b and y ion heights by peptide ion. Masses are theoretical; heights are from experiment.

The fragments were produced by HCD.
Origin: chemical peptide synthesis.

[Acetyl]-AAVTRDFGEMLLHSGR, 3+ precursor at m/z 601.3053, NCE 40
175.119 19 y_1
185.092 15 b_2
228.619 41 y_4++
232.140 12 y_2
284.160 9 b_3
285.161 12 y_5++
319.172 62 y_3
341.703 3 y_6++
385.208 4 b_4
407.224 2 y_7++
456.231 100 y_4
541.309 5 b_5
569.315 76 y_5
656.336 13 b_6
682.399 31 y_6
709.354 1 y_12++
759.878 13 y_13++
803.405 3 b_7
809.412 10 y_14++
813.440 12 y_7
844.930 12 y_15++
860.426 18 b_8
942.483 2 y_8
989.469 80 b_9
999.504 5 y_9
1120.509 25 b_10
1146.572 3 y_10
1233.593 9 b_11
1261.599 2 y_11
1346.677 2 b_12

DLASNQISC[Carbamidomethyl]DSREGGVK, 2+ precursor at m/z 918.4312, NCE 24
147.113 5 y_1
229.118 15 b_2
300.155 12 b_3
360.224 13 y_4
629.289 39 b_6
668.320 10 y_12++
725.341 18 y_13++
732.400 36 y_7
742.373 25 b_7
768.857 51 y_14++
795.844 15 b_15++
804.376 54 y_15++
845.378 14 b_16++
847.427 12 y_8
860.918 100 y_16++
989.436 9 b_9
1007.457 17 y_9
1094.490 88 y_10
1104.463 18 b_10
1207.574 17 y_11
1335.632 16 y_12
1533.660 9 b_14
1536.707 11 y_14
1689.750 12 b_16

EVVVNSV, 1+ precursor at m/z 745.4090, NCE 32
118.086 2 y_1
205.118 13 y_2
229.118 96 b_2
319.161 15 y_3
328.187 100 b_3
418.230 7 y_4
427.255 13 b_4
517.298 2 y_5
541.298 14 b_5
628.330 7 b_6

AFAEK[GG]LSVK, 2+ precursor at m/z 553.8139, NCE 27
147.113 20 y_1
219.113 85 b_2
246.181 9 y_2
290.150 22 b_3
333.213 25 y_3
409.243 4 y_6++
419.193 5 b_4
444.761 63 y_7++
446.297 21 y_4
518.295 44 y_8++
661.330 5 b_5
688.435 23 y_5
774.414 6 b_6
817.478 33 y_6
861.446 3 b_7
888.515 100 y_7
960.515 4 b_8
1035.583 2 y_8

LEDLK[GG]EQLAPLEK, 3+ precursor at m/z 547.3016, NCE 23
147.113 4 y_1
243.134 47 b_2
243.650 3 y_4++
276.155 4 y_2
279.168 3 y_5++
335.710 3 y_6++
357.195 6 b_5++
358.161 15 b_3
389.239 2 y_3
399.740 7 y_7++
421.716 9 b_6++
464.261 5 y_8++
471.245 17 b_4
485.746 25 b_7++
486.292 64 y_4
542.288 30 b_8++
557.329 67 y_5
577.806 13 b_9++
585.330 20 y_9++
641.872 13 y_10++
670.413 48 y_6
682.875 1 b_11++
699.385 100 y_11++
713.383 11 b_5
747.396 2 b_12++
763.907 41 y_12++
798.472 14 y_7
842.425 9 b_6
927.515 10 y_8
970.484 13 b_7
1083.568 1 b_8
1154.605 2 b_9

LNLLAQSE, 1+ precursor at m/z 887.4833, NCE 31
148.060 4 y_1
228.134 86 b_2
235.092 9 y_2
341.218 100 b_3
363.151 10 y_3
434.188 5 y_4
454.302 9 b_4
525.340 11 b_5
653.398 7 b_6
740.430 3 b_7

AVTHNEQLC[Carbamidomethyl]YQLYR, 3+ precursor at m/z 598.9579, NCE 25
171.113 10 b_2
175.119 14 y_1
338.182 26 y_2
371.698 13 y_5++
390.685 34 b_7++
447.227 16 b_8++
451.266 33 y_3
451.713 20 y_6++
508.255 10 y_7++
523.262 6 b_5
527.243 13 b_9++
579.325 47 y_4
652.305 12 b_6
742.388 100 y_5
780.363 63 b_7
812.880 17 y_12++
893.448 41 b_8
902.419 84 y_6
1015.503 20 y_7
1053.478 22 b_9
1143.562 6 y_8

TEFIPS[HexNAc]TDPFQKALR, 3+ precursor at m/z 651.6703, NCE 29
175.119 4 y_1
231.098 95 b_2
359.240 2 y_3
378.166 100 b_3
430.261 7 y_7++
491.250 11 b_4
538.298 2 y_9++
731.880 50 y_11++
788.422 7 y_12++
859.515 27 y_7
861.957 5 y_13++
974.542 2 y_8
1075.589 1 y_9

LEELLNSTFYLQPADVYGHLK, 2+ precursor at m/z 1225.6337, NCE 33
243.134 31 b_2
260.197 1 y_2
372.177 54 b_3
397.256 10 y_3
454.277 16 y_4
485.261 31 b_4
598.345 7 b_5
617.341 19 y_5
716.409 20 y_6
799.420 1 b_7
831.436 10 y_7
902.473 2 y_8
999.526 100 y_9
1127.584 11 y_10
1210.599 2 b_10
1240.668 21 y_11
1403.732 18 y_12
1550.800 10 y_13
1651.848 5 y_14
1738.880 2 y_15
1852.923 2 y_16

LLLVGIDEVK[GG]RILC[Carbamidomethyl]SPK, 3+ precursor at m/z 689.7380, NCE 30
227.175 37 b_2
244.166 5 y_2
331.198 2 y_3
340.259 16 b_3
439.328 2 b_4
491.228 2 y_4
496.349 1 b_5
604.312 1 y_5
607.856 2 y_9++
672.377 5 y_10++
729.890 13 y_11++
786.432 9 y_12++
814.943 100 y_13++
864.477 67 y_14++
912.524 2 b_15++
921.019 79 y_15++
977.561 8 y_16++

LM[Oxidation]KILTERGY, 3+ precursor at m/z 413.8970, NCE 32
182.081 4 y_1
195.114 3 b_3++
239.103 3 y_2
251.657 2 b_4++
261.127 15 b_2
308.199 2 b_5++
313.151 4 y_5++
389.222 23 b_3
395.204 15 y_3
423.244 2 b_7++
490.282 6 y_8++
502.306 14 b_4
524.246 41 y_4
563.800 12 y_9++
625.294 100 y_5
738.378 61 y_6
851.462 37 y_7

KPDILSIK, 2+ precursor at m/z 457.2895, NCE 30
147.113 37 y_1
226.155 9 b_2
260.197 9 y_2
341.182 3 b_3
347.229 16 y_3
393.242 23 y_7++
454.266 4 b_4
460.313 10 y_4
567.350 5 b_5
573.397 16 y_5
654.382 16 b_6
688.424 19 y_6
767.466 12 b_7
785.477 100 y_7

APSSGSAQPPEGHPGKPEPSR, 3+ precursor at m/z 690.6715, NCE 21
686.310 33 b_8
692.852 100 y_13++
951.459 33 y_19++

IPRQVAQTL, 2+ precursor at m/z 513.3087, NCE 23
132.102 11 y_1
233.150 79 y_2
361.208 11 y_3
397.238 39 b_7++
432.245 4 y_4
447.761 68 b_8++
456.767 25 y_8++
495.304 7 b_4
594.372 25 b_5
665.409 39 b_6
793.468 100 b_7
815.473 4 y_7
894.516 14 b_8
912.526 18 y_8